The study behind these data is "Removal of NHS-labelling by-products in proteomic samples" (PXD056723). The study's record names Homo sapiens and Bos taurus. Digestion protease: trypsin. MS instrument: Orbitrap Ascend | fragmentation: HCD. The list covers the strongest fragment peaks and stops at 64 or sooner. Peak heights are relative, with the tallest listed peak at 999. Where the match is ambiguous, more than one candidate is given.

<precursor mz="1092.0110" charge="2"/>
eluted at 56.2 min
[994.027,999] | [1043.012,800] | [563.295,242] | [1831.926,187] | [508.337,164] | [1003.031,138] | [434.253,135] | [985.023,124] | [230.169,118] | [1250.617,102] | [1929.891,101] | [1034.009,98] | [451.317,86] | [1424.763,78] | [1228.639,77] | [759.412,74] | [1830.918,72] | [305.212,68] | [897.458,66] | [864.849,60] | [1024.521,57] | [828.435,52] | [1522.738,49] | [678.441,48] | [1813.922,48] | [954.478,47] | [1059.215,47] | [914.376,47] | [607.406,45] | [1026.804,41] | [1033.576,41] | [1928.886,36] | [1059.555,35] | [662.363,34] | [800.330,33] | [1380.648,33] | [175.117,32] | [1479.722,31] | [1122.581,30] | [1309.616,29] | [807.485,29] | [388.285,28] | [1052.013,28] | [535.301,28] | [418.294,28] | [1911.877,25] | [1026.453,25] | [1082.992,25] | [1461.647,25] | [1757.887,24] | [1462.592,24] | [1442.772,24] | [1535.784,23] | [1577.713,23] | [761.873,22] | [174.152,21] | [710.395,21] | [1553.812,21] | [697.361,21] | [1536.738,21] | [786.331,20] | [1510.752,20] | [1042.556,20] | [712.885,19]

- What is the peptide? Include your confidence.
  [+304.2071]-EEPVS[+79.9663]S[+79.9663]GPEEAVGK[+304.2071]
Reliability: 99%

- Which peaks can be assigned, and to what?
  p-98^2 1043.012
b2 563.295
y2 508.337
b1 434.253
y1 451.317
b4 759.412
tag ion 305.212
b5-98 828.435
y12-98 1522.738
y4 678.441
y3 607.406
y7 1033.576
y5 807.485
a2 535.301
p-18^2 1082.992
y12-98^2 761.873

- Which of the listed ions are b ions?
  b1, b2 and b4.

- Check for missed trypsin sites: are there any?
  The peptide contains none.